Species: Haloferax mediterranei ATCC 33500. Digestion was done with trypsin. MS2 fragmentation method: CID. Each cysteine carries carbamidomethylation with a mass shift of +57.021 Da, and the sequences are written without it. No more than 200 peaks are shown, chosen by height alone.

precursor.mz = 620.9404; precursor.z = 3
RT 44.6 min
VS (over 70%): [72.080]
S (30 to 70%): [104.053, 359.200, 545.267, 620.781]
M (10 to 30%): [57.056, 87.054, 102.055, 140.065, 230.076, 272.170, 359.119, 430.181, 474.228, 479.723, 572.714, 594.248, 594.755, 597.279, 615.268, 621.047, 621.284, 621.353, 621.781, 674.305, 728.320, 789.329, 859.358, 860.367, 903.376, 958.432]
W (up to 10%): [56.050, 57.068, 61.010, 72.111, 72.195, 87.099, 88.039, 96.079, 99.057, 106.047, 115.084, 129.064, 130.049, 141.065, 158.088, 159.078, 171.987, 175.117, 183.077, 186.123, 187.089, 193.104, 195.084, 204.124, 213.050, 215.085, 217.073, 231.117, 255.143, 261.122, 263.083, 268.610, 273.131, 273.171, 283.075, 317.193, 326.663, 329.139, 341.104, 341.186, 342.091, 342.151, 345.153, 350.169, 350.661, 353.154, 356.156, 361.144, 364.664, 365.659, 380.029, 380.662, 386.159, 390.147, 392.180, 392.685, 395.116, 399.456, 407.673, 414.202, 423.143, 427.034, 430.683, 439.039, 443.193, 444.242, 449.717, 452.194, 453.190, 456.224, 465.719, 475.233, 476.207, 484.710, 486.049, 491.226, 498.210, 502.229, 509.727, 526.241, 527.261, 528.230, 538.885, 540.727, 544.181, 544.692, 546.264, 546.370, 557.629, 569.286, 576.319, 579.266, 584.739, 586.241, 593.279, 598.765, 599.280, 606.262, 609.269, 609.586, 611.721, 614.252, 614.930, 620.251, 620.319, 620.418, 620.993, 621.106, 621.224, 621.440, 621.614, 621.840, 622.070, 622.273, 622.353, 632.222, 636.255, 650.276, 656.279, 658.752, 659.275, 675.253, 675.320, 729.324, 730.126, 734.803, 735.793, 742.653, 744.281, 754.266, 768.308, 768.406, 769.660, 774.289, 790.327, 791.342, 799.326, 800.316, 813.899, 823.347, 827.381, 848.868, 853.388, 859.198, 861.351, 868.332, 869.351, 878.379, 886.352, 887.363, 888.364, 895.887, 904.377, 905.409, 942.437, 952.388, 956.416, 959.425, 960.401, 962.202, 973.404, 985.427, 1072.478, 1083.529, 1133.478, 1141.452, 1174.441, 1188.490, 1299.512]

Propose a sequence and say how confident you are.
AGMTHVMMVNDEADSPR - very strong

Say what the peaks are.
72.080 (imm(V)); 545.267 (y5); 359.200 (y3); 104.053 (imm(M)); 903.376 (y8); 474.228 (y4); 594.755 (b11²⁺+i); 789.329 (y7); 728.320 (b7); 597.279 (b6); 859.358 (b8); 230.076 (internal ND); 594.248 (b11²⁺); 958.432 (b9); 359.119 (internal NDE); 479.723 (b9²⁺); 674.305 (y6); 860.367 (b8+i); 102.055 (imm(E)); 272.170 (y2); 615.268 (parent-NH3³⁺); 87.054 (imm(N)); 430.181 (b8²⁺); 452.194 (y8²⁺); 430.683 (b8²⁺+i); 386.159 (y7-H2O²⁺); 175.117 (y1); 443.193 (y8-H2O²⁺); 790.327 (y7+i); 729.324 (b7+i); 329.139 (y6-NH3²⁺); 528.230 (b10-NH3²⁺); 255.143 (y2-NH3); 579.266 (b6-H2O); 129.064 (b2); 341.186 (y3-H2O); 904.377 (y8+i); 614.930 (parent-H2O³⁺); 886.352 (y8-NH3); 475.233 (y4+i); 569.286 (a6); 1133.478 (y10); 527.261 (y5-H2O); 456.224 (y4-H2O); 273.131 (y5²⁺); 1072.478 (b10); 887.363 (y8-NH3+i); 88.039 (imm(D)); 985.427 (y9-NH3); 231.117 (internal VM); 888.364 (y8-NH3+2i); 498.210 (b5); 1299.512 (b12-NH3); 364.664 (b7²⁺); 273.171 (y2+i)

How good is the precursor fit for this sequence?
With a calculated m/z of 620.9394, the error comes to +1.6 ppm.